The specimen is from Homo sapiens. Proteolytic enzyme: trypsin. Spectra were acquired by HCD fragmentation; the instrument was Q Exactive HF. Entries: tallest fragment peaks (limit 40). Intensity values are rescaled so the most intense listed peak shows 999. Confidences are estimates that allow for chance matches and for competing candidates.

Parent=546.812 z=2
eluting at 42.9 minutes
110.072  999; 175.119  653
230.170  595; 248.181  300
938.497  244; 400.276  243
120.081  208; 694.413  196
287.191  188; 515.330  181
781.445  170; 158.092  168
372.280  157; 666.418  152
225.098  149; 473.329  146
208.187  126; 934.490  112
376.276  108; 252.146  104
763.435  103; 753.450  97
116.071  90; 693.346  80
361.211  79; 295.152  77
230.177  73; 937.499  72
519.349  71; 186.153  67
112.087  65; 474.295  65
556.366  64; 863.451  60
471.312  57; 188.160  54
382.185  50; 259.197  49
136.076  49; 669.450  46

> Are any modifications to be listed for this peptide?
Yes (a TMT 6/10/11-plex tag on the N-terminus).

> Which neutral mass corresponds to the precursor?
1091.609 Da, the result of (m/z minus 1.00728) times 2.

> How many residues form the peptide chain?
The peptide has 7 residues.

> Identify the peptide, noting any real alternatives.
(tmt)-GIFFSHR
Probability: 0.98

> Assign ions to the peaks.
110.072 [imm H], 112.087 [imm R-NH3], 120.081 [imm F], 158.092 [y1-NH3], 175.119 [y1], 225.098 [int SH], 230.170 [cleaved tag], 259.197 [a1], 287.191 [b1], 295.152 [y2-NH3], 372.280 [a2], 382.185 [y3-NH3], 400.276 [b2], 519.349 [a3], 666.418 [a4], 693.346 [y5], 694.413 [b4], 753.450 [a5], 763.435 [b5-H2O], 781.445 [b5]

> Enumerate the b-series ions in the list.
b1, b2, b4 and b5.